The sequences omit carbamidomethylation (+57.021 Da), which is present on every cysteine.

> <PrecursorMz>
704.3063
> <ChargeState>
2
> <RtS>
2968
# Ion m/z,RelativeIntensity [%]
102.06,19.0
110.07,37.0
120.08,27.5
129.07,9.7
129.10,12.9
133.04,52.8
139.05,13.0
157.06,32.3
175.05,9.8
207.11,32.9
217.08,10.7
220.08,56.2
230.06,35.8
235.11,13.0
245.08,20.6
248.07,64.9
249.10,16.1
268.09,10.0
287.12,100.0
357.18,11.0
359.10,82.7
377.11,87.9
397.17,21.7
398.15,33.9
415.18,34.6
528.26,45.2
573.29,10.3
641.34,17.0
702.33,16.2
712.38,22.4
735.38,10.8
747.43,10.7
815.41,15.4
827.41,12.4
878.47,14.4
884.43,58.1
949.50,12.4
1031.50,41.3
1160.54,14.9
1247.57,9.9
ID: CSEFGDAIIQHM
Chance of being right: 99%
Competing matches: nothing close
Modified residues: only the fixed ones
Formula: C59H90N16O20S2
Precursor mass error: +1.5 ppm
Intensity explained: 77%
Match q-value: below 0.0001
Measured neutral mass: 1406.598 Da
Residues the ladder does not order: H11-M12
Annotation: 287.12 y2; 377.11 b3; 359.10 b3-H2O; 248.07 b2; 884.43 y8; 220.08 a2; 133.04 a1; 528.26 y4; 1031.50 y9; 110.07 imm. H; 230.06 b2-H2O; 415.18 y3; 398.15 y3-NH3; 120.08 imm. F; 712.38 y6; 397.17 y3-H2O; 102.06 imm. E; 641.34 y5; 1160.54 y10; 827.41 y7; 357.18 int(GDAI); 217.08 int(SE); 1247.57 y11

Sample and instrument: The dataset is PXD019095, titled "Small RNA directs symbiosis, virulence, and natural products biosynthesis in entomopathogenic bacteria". In terms of species, the sample is from Photorhabdus laumondii. The proteins underwent trypsin digestion. Mass spectrometer: Q Exactive.